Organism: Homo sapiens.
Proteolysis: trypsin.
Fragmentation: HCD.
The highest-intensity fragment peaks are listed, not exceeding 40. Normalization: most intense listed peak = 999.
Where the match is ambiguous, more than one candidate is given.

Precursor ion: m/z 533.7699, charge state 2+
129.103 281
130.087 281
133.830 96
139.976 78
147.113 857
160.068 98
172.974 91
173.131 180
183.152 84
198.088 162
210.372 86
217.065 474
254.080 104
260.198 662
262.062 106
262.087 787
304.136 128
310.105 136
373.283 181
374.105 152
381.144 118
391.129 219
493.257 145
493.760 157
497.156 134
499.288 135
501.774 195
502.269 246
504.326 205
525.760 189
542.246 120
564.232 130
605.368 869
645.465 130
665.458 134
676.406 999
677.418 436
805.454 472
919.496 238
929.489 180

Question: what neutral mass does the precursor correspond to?
1065.525 Da, which is the difference m/z − 1.00728 multiplied by 2.

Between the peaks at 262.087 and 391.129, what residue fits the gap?
The spacing comes out at 129.042. That corresponds to glutamate (E), residue mass 129.043.

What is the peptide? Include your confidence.
M[Oxidation]NEATMLLK (prob. 99%)

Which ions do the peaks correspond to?
147.113: y1, 260.198: y2, 373.283: y3, 504.326: y4, 605.368: y5, 676.406: y6, 805.454: y7, 919.496: y8, 262.087: b2, 391.129: b3, 129.103: y1-H2O, 130.087: y1-NH3, 198.088: b2-CH4SO, 374.105: b3-NH3, 501.774: p-CH4SO(2+), 304.136: int(ATM)

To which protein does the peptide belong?
Rho GTPase-activating protein 28 (ARHGAP28, Q9P2N2), residues 590 to 598.

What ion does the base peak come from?
That peak, m/z 676.406, is y6: the last 6 residues (ATMLLK), charge 1+.